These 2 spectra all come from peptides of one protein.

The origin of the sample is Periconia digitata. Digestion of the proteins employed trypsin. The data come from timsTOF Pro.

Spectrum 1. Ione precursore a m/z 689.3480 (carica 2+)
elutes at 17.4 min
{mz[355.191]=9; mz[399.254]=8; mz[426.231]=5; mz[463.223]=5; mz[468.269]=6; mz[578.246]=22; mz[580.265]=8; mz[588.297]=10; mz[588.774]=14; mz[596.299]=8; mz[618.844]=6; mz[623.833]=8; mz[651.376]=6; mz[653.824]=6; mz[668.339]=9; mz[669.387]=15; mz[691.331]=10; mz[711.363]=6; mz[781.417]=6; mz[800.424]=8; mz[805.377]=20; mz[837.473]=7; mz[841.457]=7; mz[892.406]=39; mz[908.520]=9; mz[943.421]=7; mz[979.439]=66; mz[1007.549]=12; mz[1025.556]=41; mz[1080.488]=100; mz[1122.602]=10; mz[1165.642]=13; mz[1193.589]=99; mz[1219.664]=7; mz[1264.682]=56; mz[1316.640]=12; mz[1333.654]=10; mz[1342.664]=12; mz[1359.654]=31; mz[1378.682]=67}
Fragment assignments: 463.22 y4, 578.25 y5 +D, 691.33 y6 +L, 805.38 y7 +N, 892.41 y8 +S, 979.44 y9 +S, 1080.49 y10 +T, 1193.59 y11 +L, 653.82 y12²⁺ +I, 399.25 b4, 588.77 y11-NH3²⁺
Peptide matches: {"AILTSSNLDNSSR": 0.99}

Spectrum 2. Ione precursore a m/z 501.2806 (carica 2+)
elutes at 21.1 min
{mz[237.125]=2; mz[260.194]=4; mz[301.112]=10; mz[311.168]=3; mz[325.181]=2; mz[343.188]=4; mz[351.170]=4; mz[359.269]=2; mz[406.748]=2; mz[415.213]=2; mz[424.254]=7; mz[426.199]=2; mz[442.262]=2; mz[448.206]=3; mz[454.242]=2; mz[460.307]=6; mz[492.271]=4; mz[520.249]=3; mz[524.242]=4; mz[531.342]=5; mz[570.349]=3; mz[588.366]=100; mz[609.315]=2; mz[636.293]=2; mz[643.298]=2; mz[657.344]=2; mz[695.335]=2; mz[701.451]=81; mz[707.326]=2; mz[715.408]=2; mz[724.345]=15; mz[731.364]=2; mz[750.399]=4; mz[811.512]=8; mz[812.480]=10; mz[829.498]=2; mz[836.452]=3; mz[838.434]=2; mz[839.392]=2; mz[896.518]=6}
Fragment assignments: 260.19 y2 +LK, 359.27 y3 +V, 460.31 y4 +T, 531.34 y5 +A, 588.37 y6 +G, 701.45 y7 +L, 829.50 y8 +Q, 301.11 b3 +DGQ, 643.30 b7, 570.35 y6-H2O, 812.48 y8-NH3, 406.75 y8-NH3²⁺, 524.24 b6-H2O, 724.35 b8-H2O, 838.43 b9-NH3, 492.27 precursor-H2O²⁺
Peptide matches: {"DGQLGATVLK": 0.99}

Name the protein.
alpha-glucosidase (PDIGIT_LOCUS3088, A0A9W4U7Z8).

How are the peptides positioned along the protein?
DGQLGATVLK (77-86), AILTSSNLDNSSR (886-898).

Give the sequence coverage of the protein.
The peptides include 23 of the 981 residues of the protein (2%).